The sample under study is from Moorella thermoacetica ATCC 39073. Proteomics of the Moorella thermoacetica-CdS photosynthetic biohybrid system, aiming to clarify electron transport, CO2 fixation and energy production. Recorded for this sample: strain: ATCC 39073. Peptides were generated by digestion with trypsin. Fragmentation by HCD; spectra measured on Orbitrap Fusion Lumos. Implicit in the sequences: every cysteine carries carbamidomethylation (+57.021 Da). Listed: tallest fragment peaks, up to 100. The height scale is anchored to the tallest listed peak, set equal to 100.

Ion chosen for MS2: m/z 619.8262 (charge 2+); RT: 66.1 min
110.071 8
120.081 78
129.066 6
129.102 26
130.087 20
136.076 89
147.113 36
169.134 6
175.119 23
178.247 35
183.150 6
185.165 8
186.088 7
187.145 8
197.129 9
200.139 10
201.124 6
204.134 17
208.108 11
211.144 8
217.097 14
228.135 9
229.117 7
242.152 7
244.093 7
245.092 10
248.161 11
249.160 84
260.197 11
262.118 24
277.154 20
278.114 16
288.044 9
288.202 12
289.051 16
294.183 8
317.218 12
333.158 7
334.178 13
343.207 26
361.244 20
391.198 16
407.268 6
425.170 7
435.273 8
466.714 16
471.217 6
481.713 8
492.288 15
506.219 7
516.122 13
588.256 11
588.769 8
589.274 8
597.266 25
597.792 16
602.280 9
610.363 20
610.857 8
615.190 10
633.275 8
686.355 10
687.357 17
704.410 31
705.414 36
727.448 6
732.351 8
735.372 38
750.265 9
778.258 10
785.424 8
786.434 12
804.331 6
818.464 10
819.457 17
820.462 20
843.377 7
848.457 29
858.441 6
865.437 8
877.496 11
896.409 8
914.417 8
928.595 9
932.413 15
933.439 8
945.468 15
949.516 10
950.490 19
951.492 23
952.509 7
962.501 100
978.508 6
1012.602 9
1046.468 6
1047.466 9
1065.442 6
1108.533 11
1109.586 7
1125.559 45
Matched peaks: 129.10 (y1-H2O), 130.09 (y1-NH3), 136.08 (Y immonium), 147.11 (y1), 249.16 (a2), 260.20 (y2), 277.15 (b2), 361.24 (y3), 391.20 (b3), 471.22 (internal NLNE), 492.29 (y4), 735.37 (y6), 848.46 (y7), 945.47 (y8-NH3), 962.50 (y8), 1108.53 (y9-NH3), 1125.56 (y9)
Best candidate: IYNLNEMTLK
Chance of being right: 99%
PTMs: none
Calculated mass: 1237.6377 Da
Precursor error: +0.2 ppm
Bond coverage: 8 of 9
Precursor neutral mass: 1237.638 Da